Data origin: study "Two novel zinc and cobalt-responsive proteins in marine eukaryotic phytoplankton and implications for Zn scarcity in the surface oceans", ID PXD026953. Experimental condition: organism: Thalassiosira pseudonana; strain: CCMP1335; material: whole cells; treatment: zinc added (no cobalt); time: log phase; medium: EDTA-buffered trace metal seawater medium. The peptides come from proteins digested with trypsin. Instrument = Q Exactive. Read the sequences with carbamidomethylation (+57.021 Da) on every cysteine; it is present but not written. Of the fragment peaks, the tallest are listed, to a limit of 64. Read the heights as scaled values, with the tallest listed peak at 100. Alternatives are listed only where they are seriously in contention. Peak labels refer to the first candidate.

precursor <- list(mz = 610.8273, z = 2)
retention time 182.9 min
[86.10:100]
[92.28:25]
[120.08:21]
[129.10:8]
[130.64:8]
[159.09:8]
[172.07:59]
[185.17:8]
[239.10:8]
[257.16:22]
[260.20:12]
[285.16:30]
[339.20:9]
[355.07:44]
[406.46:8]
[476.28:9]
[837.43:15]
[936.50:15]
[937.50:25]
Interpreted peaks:
ion	m/z
y2 +LK	260.20
y4 +TD	476.28
y7 +DFV	837.43
y8 +V	936.50
b2 +GN	172.07
b3 +I	285.16
y1-H2O	129.10
a3	257.16
Imm-L/I	86.10
Imm-F	120.08
Leading candidate: GNIVDFVTDLK
Probability correct: 0.99
Alternatives: none
Modifications: none
Share of listed intensity explained: 67%
Backbone bonds with an ion: 5 of 10
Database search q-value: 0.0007
Observed mass: 1219.640 Da
Order taken from the database: G1-N2, D5-V7, T8-D9, L10-K11